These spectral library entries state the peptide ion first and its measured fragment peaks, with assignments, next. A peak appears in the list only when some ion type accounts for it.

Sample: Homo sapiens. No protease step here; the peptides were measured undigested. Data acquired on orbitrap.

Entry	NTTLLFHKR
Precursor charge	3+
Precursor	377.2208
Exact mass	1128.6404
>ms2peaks
84.081|20 <immonium K-17>
86.097|100 <immonium L/I>
87.056|43 <a1>
110.072|20 <immonium H>
112.087|8 <immonium R-17>
120.081|34 <immonium F>
175.120|36 <y1>
185.092|8 <int. TT-18>
188.103|11 <a2>
203.102|3 <int. TT>
216.098|6 <b2>
220.640|15 <y3^2+>
266.160|2 <int. HK>
285.133|3 <int. FH>
286.189|2 <y2-17>
303.214|13 <y2>
371.220|2 <precursor-18^3+>
371.548|3 <precursor-17^3+>
429.273|14 <int. TTLL>
440.274|30 <y3>
587.343|84 <y4>
700.425|94 <y5>
813.506|61 <y6>
914.561|22 <y7>
Probability correct: 0.99